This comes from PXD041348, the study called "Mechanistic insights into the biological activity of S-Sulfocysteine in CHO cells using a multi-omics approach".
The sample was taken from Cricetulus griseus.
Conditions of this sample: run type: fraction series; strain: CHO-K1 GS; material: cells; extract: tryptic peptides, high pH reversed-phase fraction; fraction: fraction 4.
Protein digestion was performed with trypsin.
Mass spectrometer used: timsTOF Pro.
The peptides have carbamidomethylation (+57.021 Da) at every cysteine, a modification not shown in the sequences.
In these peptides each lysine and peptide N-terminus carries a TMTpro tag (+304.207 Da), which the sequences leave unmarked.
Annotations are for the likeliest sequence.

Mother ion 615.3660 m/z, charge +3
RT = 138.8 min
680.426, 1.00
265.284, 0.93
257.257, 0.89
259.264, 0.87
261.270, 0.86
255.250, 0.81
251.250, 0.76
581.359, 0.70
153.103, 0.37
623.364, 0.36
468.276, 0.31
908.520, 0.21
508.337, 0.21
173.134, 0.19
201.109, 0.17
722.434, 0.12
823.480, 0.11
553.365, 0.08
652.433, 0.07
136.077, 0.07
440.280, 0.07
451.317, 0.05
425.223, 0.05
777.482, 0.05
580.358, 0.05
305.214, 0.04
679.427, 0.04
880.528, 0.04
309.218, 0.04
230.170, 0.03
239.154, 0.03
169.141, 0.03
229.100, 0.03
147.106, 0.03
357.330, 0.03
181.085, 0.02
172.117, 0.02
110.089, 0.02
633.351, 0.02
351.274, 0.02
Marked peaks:
136.077 → imm(Y)
305.214 → intact tag
440.280 → a_1
451.317 → y_1
468.276 → b_1
508.337 → y_2
553.365 → a_2
581.359 → b_2
623.364 → y_3
652.433 → a_3
680.426 → b_3
722.434 → y_4
777.482 → b_4
823.480 → y_5
880.528 → a_5
908.520 → b_5
Ranking:
1) YIVPMITVDGK 0.99
PTMs: only the fixed ones
Calculated monoisotopic mass: 1843.0774 Da
Bonds covered: 10 of 10
Stretches of unproven order: none